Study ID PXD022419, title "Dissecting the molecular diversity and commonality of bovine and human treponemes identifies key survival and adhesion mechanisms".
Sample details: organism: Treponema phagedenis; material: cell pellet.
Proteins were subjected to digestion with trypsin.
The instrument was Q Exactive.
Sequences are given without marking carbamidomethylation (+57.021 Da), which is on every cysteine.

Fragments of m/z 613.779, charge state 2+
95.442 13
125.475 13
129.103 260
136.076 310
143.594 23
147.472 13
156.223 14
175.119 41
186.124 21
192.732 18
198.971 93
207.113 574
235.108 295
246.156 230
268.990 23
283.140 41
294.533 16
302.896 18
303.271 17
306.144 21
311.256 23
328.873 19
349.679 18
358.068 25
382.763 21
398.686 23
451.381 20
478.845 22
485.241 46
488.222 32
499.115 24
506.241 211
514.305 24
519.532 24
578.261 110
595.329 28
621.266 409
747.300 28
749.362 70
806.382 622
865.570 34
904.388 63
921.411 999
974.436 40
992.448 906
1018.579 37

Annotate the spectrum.
175.119  y1 +R
246.156  y2 +A
506.241  y4 +ME
621.266  y5 +D
749.362  y6 +K
806.382  y7 +G
921.411  y8 +D
992.448  y9 +A
578.261  y10++ +Y
235.108  b2 +AY
306.144  b3 +A
904.388  y8-NH3
974.436  y9-H2O
207.113  a2
186.124  int(GK)
136.076  Y immonium

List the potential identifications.
AYADGKDMEAR
Posterior probability: 0.99

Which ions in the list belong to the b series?
b2 and b3.

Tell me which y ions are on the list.
y1, y2, y4, y5, y6, y7, y8, y9 and y10.

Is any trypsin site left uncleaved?
1 skipped, after K6.

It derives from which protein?
Iron-containing alcohol dehydrogenase (FUT82_07395, A0AAE6IT57, Treponema phagedenis), residues 230 to 240 (other genes whose proteins hold it: 1).